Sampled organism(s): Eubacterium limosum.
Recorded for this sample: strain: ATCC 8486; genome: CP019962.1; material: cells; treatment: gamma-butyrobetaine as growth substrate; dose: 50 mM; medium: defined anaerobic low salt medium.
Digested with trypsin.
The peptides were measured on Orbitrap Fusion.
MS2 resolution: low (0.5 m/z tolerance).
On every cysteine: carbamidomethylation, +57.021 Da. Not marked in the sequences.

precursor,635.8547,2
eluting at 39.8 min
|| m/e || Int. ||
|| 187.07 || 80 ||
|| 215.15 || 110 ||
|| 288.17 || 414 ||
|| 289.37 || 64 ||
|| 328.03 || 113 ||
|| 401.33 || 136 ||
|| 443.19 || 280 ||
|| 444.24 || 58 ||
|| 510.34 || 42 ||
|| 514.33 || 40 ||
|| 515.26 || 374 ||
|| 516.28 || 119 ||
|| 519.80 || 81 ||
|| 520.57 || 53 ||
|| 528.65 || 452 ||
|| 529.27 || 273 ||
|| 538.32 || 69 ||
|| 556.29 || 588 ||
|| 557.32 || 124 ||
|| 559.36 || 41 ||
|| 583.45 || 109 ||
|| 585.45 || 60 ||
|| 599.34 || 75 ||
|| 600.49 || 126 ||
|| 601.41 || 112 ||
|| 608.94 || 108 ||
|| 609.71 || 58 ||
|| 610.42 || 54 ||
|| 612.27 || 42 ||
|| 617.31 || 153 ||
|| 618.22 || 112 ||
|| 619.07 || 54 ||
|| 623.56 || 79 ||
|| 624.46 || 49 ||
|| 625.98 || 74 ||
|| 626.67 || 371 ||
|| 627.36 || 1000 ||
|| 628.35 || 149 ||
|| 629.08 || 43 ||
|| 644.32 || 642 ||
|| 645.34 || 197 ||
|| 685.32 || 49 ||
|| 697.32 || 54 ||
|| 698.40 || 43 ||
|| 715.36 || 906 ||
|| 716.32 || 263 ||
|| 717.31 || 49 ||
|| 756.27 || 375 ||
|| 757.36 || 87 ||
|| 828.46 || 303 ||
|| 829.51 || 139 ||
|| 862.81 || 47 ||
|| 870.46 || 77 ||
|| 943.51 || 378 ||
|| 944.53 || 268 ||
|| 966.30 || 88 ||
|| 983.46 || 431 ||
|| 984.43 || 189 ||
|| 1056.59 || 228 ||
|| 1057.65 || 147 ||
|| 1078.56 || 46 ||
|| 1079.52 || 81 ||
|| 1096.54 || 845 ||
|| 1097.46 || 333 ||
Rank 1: DVLDLAENILR (prob. 99%)
Modified residues: none; Formula: C55H95N15O19; Monoisotopic mass: 1269.6929 Da; Mass error: +1.6 ppm; Explained intensity: 75%; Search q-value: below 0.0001; Stretches of unproven order: D1-V2
What each peak is:
m/z 187.07: a2
m/z 215.15: b2
m/z 288.17: y2
m/z 328.03: b3
m/z 401.33: y3
m/z 443.19: b4
m/z 444.24: b4 M+1
m/z 515.26: y4
m/z 516.28: y4 M+1
m/z 519.80: y9-H2O++
m/z 528.65: y9++
m/z 538.32: b5-H2O
m/z 556.29: b5
m/z 557.32: b5 M+1
m/z 599.34: a6
m/z 626.67: precursor-H2O++
m/z 644.32: y5
m/z 645.34: y5 M+1
m/z 697.32: y6-H2O
m/z 715.36: y6
m/z 716.32: y6 M+1
m/z 756.27: b7
m/z 757.36: b7 M+1
m/z 828.46: y7
m/z 829.51: y7 M+1
m/z 870.46: b8
m/z 943.51: y8
m/z 944.53: y8 M+1
m/z 983.46: b9
m/z 984.43: b9 M+1
m/z 1056.59: y9
m/z 1057.65: y9 M+1
m/z 1078.56: b10-H2O
m/z 1079.52: b10-NH3
m/z 1096.54: b10
m/z 1097.46: b10 M+1